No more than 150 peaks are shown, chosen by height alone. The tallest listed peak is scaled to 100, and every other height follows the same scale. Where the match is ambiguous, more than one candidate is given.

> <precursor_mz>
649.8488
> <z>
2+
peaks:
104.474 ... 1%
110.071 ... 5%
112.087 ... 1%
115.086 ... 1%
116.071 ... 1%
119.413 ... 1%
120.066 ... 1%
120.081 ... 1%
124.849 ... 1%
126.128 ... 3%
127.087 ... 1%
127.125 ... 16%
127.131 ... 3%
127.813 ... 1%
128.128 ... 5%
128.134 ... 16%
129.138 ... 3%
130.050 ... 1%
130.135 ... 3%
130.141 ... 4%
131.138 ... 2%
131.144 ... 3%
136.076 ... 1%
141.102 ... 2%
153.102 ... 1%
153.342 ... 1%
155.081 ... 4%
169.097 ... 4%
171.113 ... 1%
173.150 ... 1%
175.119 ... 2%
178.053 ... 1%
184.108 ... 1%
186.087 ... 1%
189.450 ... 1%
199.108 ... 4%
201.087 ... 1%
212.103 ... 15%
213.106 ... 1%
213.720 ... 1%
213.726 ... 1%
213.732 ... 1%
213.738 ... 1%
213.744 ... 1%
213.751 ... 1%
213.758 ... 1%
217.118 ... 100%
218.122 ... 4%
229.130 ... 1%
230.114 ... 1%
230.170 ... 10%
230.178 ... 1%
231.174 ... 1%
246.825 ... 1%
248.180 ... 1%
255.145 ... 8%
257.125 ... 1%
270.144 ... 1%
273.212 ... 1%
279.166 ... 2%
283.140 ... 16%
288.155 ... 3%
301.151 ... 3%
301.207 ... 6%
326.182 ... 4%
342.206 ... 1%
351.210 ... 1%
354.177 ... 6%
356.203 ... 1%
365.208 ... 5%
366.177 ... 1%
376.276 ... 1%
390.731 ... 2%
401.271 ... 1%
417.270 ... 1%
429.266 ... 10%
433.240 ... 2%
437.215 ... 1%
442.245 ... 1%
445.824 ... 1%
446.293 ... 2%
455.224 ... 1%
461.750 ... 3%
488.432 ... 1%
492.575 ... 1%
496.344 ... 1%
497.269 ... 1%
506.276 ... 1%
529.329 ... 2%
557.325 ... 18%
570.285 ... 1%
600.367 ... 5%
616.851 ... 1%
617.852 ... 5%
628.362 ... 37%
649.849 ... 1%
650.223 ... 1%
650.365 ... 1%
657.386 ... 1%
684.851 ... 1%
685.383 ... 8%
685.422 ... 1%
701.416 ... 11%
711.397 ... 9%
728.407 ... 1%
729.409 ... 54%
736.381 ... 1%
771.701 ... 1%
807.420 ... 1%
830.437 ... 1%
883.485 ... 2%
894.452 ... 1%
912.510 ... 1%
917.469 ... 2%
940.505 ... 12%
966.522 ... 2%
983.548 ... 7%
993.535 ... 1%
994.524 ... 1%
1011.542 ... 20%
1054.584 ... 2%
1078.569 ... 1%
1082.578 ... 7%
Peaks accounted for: y(1) +T = 120.066 | y(2) +P = 217.118 | y(3) +A = 288.155 | y(7) = 570.285 | b(1) +[TMT6plex]-A = 301.207 | b(2) +Q = 429.266 | b(3) +Q = 557.325 | b(4) +A = 628.362 | b(5) +T = 729.409 | b(7) +PG = 883.485 | b(8) +G = 940.505 | b(9) +A = 1011.542 | b(10) +A = 1082.578 | y(2)-H2O = 199.108 | y(3)-H2O = 270.144 | y(6)-H2O = 455.224 | b(5)-H2O = 711.397 | b(9)-H2O = 993.535 | b(9)-NH3 = 994.524 | a(1) = 273.212 | a(2) = 401.271 | a(3) = 529.329 | a(4) = 600.367 | a(5) = 701.416 | a(8) = 912.510 | a(9) = 983.548 | a(10) = 1054.584 | precursor++ = 649.849 | PG-CO internal = 127.087 | AP-CO internal = 141.102 | PG internal = 155.081 | AP internal = 169.097 | GGA internal = 186.087 | PGG internal = 212.103 | QQ-CO internal = 229.130 | QQ internal = 257.125 | PGGA internal = 283.140 | QAT internal = 301.151 | PGGAA internal = 354.177 | tag ion = 230.170 | reporter ion = 126.128 | reporter ion = 127.125 | reporter ion = 127.131 | reporter ion = 128.128 | reporter ion = 128.134 | reporter ion = 129.138 | reporter ion = 130.135 | reporter ion = 130.141 | reporter ion = 131.138 | reporter ion = 131.144 | PGG internal iso1 = 213.106 | y(2) iso1 = 218.122 | tag ion iso1 = 231.174
Best candidate: [TMT6plex]-AQQATPGGAAPT (confidence 99%)
Modified residues: a TMT 6/10/11-plex tag on the N-terminus
Calculated monoisotopic mass: 1297.6829 Da
Precursor error: +0.1 ppm
Share of listed intensity explained: 84%
Bonds covered: 10 of 11
From protein: Adenosine 5'-monophosphoramidase HINT2 (HINT2, Q9BX68)
Organism: Homo sapiens

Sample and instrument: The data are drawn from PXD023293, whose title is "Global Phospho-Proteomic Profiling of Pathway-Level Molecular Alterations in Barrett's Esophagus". The sample analysed here came from Homo sapiens. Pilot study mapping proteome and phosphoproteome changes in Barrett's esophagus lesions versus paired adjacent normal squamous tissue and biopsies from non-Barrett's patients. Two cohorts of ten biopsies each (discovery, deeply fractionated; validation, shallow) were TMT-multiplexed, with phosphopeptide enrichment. Sample conditions: material: esophageal biopsy; multiplexed: Barrett's esophagus, paired adjacent normal and non-Barrett's control biopsies. Proteins were proteolysed with trypsin. The data come from Q Exactive HF-X. These are deconvoluted peaks, so an ion of higher charge, the precursor included, can appear at its 1+ m/z.